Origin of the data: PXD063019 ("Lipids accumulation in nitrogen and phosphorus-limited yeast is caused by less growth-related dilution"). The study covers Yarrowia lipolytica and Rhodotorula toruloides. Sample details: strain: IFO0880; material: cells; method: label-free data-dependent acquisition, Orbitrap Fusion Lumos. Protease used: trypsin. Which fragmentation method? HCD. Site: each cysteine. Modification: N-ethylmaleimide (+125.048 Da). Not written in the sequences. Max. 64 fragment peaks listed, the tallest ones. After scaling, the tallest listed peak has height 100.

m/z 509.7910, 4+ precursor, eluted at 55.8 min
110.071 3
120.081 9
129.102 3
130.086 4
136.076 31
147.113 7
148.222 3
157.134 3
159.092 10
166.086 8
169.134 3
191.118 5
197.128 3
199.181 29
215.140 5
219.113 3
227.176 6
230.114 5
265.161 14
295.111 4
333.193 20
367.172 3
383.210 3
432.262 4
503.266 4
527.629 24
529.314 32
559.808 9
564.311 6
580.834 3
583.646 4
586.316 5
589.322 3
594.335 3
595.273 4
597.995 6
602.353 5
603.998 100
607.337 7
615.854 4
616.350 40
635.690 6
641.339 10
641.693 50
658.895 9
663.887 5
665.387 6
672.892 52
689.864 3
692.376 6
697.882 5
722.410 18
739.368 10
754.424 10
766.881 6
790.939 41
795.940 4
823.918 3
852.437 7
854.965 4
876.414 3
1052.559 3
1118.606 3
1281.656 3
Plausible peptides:
1) LITQHNVRPTALYPVWK [99%]
PTMs: none; Molecular formula: C96H150N26O23; Monoisotopic mass: 2035.1367 Da; Mass error: -0.9 ppm; Intensity explained: 77%; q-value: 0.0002; Measured neutral mass: 2035.135 Da
Ions assigned: y1 = 147.113, y2 = 333.193, y3 = 432.262, y4 = 529.314, y4(2+) = 265.161, y5 = 692.376, y10(2+) = 615.854, y11(2+) = 665.387, y12(2+) = 722.410, y13(2+) = 790.939, y13(3+) = 527.629, y14(2+) = 854.965, y15(3+) = 603.998, y16(3+) = 641.693, b2 = 227.176, b10(2+) = 580.834, b11(2+) = 616.350, b12(2+) = 672.892, b13(2+) = 754.424, y1-18 = 129.102, y1-17 = 130.086, b12-18(2+) = 663.887, a2 = 199.181, internal PV-28 = 169.134, internal PV = 197.128, internal IT = 215.140, internal TQ = 230.114, internal TQH = 367.172, internal PVW = 383.210, immonium H = 110.071, immonium Y = 136.076, immonium W = 159.092